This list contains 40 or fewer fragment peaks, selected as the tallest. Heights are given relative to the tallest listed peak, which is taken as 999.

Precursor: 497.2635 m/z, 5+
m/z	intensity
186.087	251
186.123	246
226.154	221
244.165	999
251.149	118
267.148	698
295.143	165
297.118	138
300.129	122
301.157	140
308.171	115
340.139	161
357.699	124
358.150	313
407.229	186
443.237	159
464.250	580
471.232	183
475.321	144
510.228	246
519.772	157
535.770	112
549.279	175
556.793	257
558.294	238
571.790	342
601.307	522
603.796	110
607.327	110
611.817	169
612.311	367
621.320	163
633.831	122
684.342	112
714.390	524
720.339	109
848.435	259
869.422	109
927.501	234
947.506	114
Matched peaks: 244.165 [y2+], 407.229 [y3+], 464.250 [y4+], 601.307 [y5+], 301.157 [y5++], 714.390 [y6+], 357.699 [y6++], 927.501 [y8+], 556.793 [y10++], 295.143 [b2+], 443.237 [b7++], 571.790 [b9++], 621.320 [b10++], 226.154 [y2-H2O+], 519.772 [y9-NH3++], 267.148 [a2+], 186.087 [internal QG], 186.123 [internal KG], 251.149 [internal LH], 300.129 [internal GQN], 308.171 [internal LHG], 358.150 [internal HGY], 471.232 [internal LHGY], 549.279 [internal KYWA]
Sequence: FFKGNKYWAVQGQNVLHGYPK as its M+1 isotope
P(correct): 90%
Elemental formula: C119H169N31O28; Intensity explained: 73%; Backbone bonds with an ion: 11 of 20; From protein: Interstitial collagenase (MMP1, P03956); Species: Homo sapiens; Order taken from the database: K3-Y7, W8-A9, G12-Q13, N14-V15, P20-K21

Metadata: Origin (species): Homo sapiens. The proteins were cleaved with trypsin. For these spectra the fragmentation method was HCD.